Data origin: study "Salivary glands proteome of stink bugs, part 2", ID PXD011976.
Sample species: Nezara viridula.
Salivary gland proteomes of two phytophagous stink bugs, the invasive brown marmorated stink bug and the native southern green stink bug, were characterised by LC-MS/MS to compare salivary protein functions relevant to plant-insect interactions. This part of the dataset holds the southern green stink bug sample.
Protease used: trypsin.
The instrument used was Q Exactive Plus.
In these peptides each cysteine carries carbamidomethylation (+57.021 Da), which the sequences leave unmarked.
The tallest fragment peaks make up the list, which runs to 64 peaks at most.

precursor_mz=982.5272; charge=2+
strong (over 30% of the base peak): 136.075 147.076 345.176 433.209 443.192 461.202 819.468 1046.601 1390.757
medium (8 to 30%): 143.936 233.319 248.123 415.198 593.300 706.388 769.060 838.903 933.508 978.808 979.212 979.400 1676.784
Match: (-17.03)-QVSYLPPGQNVLLNLPTQ, probability 90%
Chemical formula: C90H142N22O27; Backbone bonds with an ion: 5 of 17; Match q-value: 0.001; Neutral mass: 1963.040 Da
Marked peaks:
m/z 136.075: imm. Y
m/z 147.076: y1
m/z 248.123: y2
m/z 345.176: y3
m/z 433.209: a4
m/z 443.192: b4-18
m/z 461.202: b4
m/z 593.300: internal-PPGQNV
m/z 1390.757: y13